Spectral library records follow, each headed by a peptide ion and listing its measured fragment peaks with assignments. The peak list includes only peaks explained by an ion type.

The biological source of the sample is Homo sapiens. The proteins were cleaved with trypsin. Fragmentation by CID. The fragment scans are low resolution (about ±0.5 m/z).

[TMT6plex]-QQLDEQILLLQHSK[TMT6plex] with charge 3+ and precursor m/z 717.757
300.8   14 [y3++]
358.0   9 [b1+ or y1-H2O+]
376.3   40 [y1+]
377.3   12 [y1+ isotope]
463.3   60 [y2+]
464.2   17 [y2+ isotope]
486.5   32 [b2+ or b6++]
543.0   90 [b7++]
599.2   37 [b3+ or b8++]
600.2   100 [y3+]
656.0   15 [b9++]
711.4   20 [y4-NH3+]
728.3   14 [y4+]
823.5   15 [y5-H2O+]
841.4   23 [y5+]
842.4   14 [y5+ isotope]
845.3   21 [b12++]
888.6   17 [b13++ or y13-H2O++]
954.4   11 [y6+]
971.4   31 [b6+]
972.4   24 [b6+ isotope]
1084.6   14 [b7+]
1552.9   7 [y11+]
Confidence: 0.99

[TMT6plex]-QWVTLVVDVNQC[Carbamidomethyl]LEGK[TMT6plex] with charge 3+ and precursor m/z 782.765
433.3   83 [y2+]
434.2   21 [y2+ isotope]
528.3   17 [b7++]
544.3   14 [b2+]
562.3   55 [y3+]
563.3   16 [y3+ isotope]
589.1   10 [y8++]
635.7   37 [b9++]
643.3   17 [b3+]
644.3   7 [b3+ isotope]
675.3   38 [y4+]
676.3   18 [y4+ isotope]
726.3   6 [b4-H2O+]
744.3   9 [b4+]
756.7   55 [b11++]
817.3   6 [y5-H2O+]
835.3   28 [y5+]
836.8   100 [b12++]
857.4   22 [b5+]
858.4   14 [b5+ isotope]
956.5   30 [b6+]
957.8   50 [b14++]
963.4   11 [y6+]
964.5   6 [y6+ isotope]
1055.5   29 [b7+]
1077.4   15 [y7+]
1170.6   10 [b8+]
1269.7   14 [b9+]
Confidence: 0.99

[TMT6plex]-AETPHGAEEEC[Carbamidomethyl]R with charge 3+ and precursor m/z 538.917
335.1   36 [y2+]
383.4   49 [b5++]
402.2   17 [a2+]
411.8   30 [b6++]
430.2   27 [b2+]
431.2   8 [b2+ isotope]
464.0   13 [y3+]
494.2   17 [y8++]
511.8   23 [b8++]
513.2   14 [b3-H2O+]
532.9   26 [p-H2O+++]
576.3   17 [b9++]
593.1   19 [y4+]
640.9   34 [b10++]
722.1   24 [y5+]
793.1   17 [y6+]
850.4   100 [y7+]
Confidence: 0.99